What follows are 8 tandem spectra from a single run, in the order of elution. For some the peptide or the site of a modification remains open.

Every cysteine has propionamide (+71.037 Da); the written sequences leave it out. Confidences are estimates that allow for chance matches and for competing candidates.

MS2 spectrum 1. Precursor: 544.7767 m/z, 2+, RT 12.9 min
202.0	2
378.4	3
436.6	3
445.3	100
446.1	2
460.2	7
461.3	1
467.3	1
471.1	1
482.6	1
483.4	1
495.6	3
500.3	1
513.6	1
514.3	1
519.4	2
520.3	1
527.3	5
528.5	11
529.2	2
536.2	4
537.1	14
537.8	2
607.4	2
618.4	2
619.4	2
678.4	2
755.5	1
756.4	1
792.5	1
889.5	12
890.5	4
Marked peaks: 618.4 [y5]; 378.4 [y6++ +H]
Hits: {"VAYHVENTR": "good"}
Share of listed intensity explained: 3%
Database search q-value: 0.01

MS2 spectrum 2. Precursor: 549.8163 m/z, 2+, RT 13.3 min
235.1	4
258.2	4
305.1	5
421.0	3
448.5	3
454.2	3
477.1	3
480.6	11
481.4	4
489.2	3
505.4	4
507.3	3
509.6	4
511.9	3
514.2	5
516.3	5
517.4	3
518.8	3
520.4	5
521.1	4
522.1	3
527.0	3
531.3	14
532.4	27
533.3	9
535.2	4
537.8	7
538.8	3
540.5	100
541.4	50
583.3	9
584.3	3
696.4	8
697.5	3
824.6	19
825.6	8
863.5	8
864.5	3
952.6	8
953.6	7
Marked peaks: no assignments
Hits: no reliable match

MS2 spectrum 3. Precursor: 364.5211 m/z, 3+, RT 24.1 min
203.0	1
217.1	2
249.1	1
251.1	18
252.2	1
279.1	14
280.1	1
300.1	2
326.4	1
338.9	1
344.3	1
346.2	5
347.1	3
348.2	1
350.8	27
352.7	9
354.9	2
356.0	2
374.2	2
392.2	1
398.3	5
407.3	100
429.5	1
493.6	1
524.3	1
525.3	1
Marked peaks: 300.1 [y5++]; 350.8 [y6++ +T]; 407.3 [y7++ +I]; 279.1 [b2 +DY]; 346.2 [y3-NH3]; 398.3 [y7-H2O++]; 374.2 [b3-H2O]; 251.1 [a2 or y4++]
Hits: {"DYITVHTSR": "firm"}
Share of listed intensity explained: 84%
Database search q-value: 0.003

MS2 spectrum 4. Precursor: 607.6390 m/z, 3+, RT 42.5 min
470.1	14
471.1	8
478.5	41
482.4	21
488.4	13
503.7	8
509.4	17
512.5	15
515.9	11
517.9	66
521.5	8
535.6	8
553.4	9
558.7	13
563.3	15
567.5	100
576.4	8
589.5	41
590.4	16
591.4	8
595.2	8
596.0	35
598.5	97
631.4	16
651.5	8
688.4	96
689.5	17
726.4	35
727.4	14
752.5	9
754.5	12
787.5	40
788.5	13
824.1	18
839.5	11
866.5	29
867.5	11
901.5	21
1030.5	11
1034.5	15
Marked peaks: 631.4 [y5]; 688.4 [y6 +G]; 787.5 [y7 +V]; 478.5 [y9++ +PA]; 535.6 [y10++ +N]; 752.5 [b6]; 866.5 [b7 +N]; 482.4 [b8++ +P]; 1034.5 [b9 +A]; 517.9 [b9++]; 567.5 [b10++ +V]; 596.0 [b11++ +G]; 824.1 [b15++ or y15-H2O++]; 689.5 [y6 13C]; 788.5 [y7 13C]; 867.5 [b7 13C]
Hits: {"RSDVFFNPAVGDQNVR": "firm"}
Share of listed intensity explained: 56%
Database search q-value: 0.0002

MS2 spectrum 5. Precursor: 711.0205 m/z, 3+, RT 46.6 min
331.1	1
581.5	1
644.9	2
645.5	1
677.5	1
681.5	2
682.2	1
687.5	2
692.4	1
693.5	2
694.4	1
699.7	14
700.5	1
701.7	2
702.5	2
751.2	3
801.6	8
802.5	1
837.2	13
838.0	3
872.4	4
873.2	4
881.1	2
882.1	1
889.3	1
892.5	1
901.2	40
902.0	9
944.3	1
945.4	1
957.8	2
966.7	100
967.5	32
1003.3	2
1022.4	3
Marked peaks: 751.2 [y13++]; 801.6 [y14++ +T]; 837.2 [y15++ +A]; 872.4 [y16++ +A]; 901.2 [y17++ +G]; 966.7 [y18++ +M]; 644.9 [y18+++]; 687.5 [y19+++ +Q]
Hits: {"AQMGAATFTIYESDGATLRK": "good"}
Share of listed intensity explained: 64%
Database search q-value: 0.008

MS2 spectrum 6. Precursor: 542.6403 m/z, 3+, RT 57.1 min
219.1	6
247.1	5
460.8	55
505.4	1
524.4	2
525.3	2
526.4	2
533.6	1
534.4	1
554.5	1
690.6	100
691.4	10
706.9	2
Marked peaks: 690.6 [b15++]
Hits: {"ILGLGYPGGPAIEAAAR": "tentative"}

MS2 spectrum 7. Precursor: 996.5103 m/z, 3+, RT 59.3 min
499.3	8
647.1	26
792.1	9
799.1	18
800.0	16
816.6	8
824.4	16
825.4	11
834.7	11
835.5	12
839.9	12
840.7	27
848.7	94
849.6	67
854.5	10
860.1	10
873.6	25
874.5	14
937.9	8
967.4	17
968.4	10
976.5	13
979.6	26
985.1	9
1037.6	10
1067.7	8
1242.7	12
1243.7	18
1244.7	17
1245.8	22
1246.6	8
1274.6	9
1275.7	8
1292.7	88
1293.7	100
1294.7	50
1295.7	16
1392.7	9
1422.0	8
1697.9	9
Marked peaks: 1037.6 [y9]; 1292.7 [y12 +PGT]; 647.1 [y12++]; 873.6 [y16++]; 937.9 [y17++ +Q]; 1067.7 [y19++ +IM[Oxidation]]; 854.5 [b8]; 1242.7 [b11 +IM[Oxidation]Q]; 799.1 [b14++ +PQE]; 848.7 [b15++ +V]; 976.5 [b18++ +PGT]; 1274.6 [y12-H2O]; 1392.7 [y25-H2O++]; 1275.7 [y12-H2O 13C]
Hits: {"GQYGHVVLIM[Oxidation]QPQEVPGTGITFEETLK": "good"}
Share of listed intensity explained: 39%
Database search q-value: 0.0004

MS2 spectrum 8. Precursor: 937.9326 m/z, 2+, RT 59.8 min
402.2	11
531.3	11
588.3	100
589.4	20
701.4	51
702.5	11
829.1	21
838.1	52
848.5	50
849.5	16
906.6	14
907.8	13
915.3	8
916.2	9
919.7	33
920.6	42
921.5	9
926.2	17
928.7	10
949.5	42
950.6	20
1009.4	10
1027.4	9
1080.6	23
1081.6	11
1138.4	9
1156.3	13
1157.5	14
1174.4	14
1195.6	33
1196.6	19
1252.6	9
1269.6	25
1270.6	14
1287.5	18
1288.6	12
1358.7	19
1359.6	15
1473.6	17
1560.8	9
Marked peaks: 531.3 [y4]; 588.3 [y5 +G]; 701.4 [y6 +L]; 848.5 [y7 +F]; 949.5 [y8 +T]; 1080.6 [y9 +M]; 1195.6 [y10 +D]; 1358.7 [y11 +Y]; 1560.8 [y13 +SD]; 838.1 [y14++ +N]; 1027.4 [b9]; 1174.4 [b10 +F]; 1287.5 [b11 +L]; 829.1 [y14-H2O++]; 1009.4 [b9-H2O]; 1157.5 [b10-NH3]; 1269.6 [b11-H2O]; 402.2 [b4 or y3]; 1473.6 [b13 or y12]; 589.4 [y5 13C]; 702.5 [y6 13C]; 849.5 [y7 13C]; 950.6 [y8 13C]; 1081.6 [y9 13C]; 1196.6 [y10 13C]; 1288.6 [b11 13C]; 1359.6 [y11 13C]
Hits: {"TVNSDYDMTFLGENIR": "firm"}
Share of listed intensity explained: 76%
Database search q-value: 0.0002

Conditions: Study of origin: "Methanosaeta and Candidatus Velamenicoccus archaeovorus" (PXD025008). Differential ultracentrifugation (10 000 S and 100 S), protein extraction, SDS-PAGE with 10 slices per lane, in-gel trypsin digestion, C18 ZipTip cleanup, Easy-nLC II nano-HPLC with LTQ Orbitrap Velos MS/MS. The sample: run type: fraction series; organism: Methanosaeta and Candidatus Velamenicoccus archaeovorus (enrichment culture); material: cells; medium: methanogenic medium with limonene as carbon source; extract: 10 000 S pellet (10kS cells); fraction: gel slice 02. Protein cleavage by trypsin. Tandem mass spectra were obtained on LTQ Orbitrap Velos by means of CID fragmentation. MS2 resolution: low (0.5 m/z tolerance).